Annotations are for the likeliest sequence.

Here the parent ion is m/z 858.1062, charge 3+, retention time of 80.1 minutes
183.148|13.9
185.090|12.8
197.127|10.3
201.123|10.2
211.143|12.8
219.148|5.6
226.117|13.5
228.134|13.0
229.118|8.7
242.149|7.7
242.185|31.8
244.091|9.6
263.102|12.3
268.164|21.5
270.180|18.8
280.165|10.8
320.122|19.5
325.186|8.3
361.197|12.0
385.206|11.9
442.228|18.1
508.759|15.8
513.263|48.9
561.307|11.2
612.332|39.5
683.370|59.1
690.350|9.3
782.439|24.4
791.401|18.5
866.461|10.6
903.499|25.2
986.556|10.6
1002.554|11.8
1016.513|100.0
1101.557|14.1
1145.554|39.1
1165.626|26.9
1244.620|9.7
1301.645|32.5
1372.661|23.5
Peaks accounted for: y2 +WR 361.197, y4 +TV 561.307, y5 +E 690.350, y6 +T 791.401, y8 +PQ 1016.513, y8^2 508.759, y9 +E 1145.554, y10 +V 1244.620, y11 +G 1301.645, b2 +(cam)-VL 270.180, b3 +D 385.206, b4 +G 442.228, b5 +A 513.263, b6 +V 612.332, b7 +A 683.370, b8 +V 782.439, b11 +FDG 1101.557, a2 242.185, internal-TV 201.123, internal-PQ 226.117, internal-GAV 228.134, internal-LD 229.118, internal-AVA 242.149, internal-DGA 244.091, internal-FD 263.102, internal-FDG 320.122
Top hit: (cam)-VLDGAVAVFDGVAGVEPQTETVWR
Conf.: 75%
Alternative assignments: other (25%)

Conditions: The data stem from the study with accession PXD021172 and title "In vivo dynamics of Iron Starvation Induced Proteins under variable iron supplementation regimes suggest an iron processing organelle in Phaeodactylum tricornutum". Origin (species): Phaeodactylum tricornutum. Recorded for this sample: material: cells. The protein sample was treated with trypsin for digestion. Acquired on Q Exactive Plus.